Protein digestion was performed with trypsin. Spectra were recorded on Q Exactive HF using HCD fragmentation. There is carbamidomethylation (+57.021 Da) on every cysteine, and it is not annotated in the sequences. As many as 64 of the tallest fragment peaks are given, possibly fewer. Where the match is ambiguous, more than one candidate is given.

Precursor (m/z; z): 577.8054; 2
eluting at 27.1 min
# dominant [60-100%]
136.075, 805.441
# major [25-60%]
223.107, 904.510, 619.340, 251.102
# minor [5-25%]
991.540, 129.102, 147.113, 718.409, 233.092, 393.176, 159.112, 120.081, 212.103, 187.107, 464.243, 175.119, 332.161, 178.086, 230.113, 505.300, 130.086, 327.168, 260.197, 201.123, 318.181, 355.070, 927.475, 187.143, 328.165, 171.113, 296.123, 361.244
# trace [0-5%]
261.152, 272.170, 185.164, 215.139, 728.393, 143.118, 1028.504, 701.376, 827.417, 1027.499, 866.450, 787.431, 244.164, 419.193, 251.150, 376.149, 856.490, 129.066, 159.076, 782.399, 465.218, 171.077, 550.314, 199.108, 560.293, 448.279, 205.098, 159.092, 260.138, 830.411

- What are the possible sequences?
  YSVSVNGSTLK
Conf.: 99%

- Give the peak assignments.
  136.075 = Y immonium; 805.441 = y8; 223.107 = a2; 904.510 = y9; 619.340 = y6; 251.102 = b2; 991.540 = y10; 129.102 = y1-H2O; 147.113 = y1; 718.409 = y7; 233.092 = b2-H2O; 159.112 = internal-SV-CO; 187.107 = internal-SV; 332.161 = b3-H2O; 505.300 = y5; 130.086 = y1-NH3; 260.197 = y2; 187.143 = internal-TL-CO; 361.244 = y3; 215.139 = internal-TL; 701.376 = y7-NH3; 787.431 = y8-H2O; 419.193 = b4-H2O; 448.279 = y4

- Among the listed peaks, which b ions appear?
  b2.

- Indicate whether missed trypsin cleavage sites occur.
  Missed cleavages: none.

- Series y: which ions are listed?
  y1, y2, y3, y4, y5, y6, y7, y8, y9 and y10.

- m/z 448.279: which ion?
  The peak at m/z 448.279 is y4: the last 4 residues (STLK), charge 1+.